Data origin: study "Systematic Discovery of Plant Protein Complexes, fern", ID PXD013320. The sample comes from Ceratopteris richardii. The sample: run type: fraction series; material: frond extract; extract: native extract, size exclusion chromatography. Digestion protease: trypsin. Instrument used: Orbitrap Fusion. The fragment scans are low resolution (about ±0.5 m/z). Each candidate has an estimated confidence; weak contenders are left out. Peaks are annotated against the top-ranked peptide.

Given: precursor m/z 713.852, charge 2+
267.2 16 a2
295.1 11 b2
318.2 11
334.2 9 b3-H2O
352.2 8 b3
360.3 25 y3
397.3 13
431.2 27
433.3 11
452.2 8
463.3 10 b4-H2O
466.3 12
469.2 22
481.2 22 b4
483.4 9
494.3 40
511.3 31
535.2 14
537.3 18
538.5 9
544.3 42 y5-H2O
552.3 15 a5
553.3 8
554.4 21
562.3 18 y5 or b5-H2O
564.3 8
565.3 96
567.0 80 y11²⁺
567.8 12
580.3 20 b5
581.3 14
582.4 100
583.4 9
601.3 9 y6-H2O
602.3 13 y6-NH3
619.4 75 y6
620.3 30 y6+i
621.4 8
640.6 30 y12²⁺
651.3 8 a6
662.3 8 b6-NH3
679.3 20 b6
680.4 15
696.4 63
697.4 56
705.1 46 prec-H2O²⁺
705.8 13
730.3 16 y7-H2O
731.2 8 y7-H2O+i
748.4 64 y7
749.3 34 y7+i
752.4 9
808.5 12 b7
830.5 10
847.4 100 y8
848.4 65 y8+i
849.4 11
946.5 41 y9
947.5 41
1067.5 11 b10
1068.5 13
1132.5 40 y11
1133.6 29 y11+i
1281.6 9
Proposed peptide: FFGEVVEGSDGRK (almost certain, 99%)
Modified residues: none
Calculated mass: 1425.6888 Da
Explained intensity: 56%
Backbone bonds with an ion: 8 of 12
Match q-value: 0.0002
Source protein: Alpha-1,4 glucan phosphorylase (KP509_11G073600, A0A8T2TR40)
Location: 275-287
Neutral mass: 1425.689 Da
Order not shown by the fragments: G8-D10, G11-K13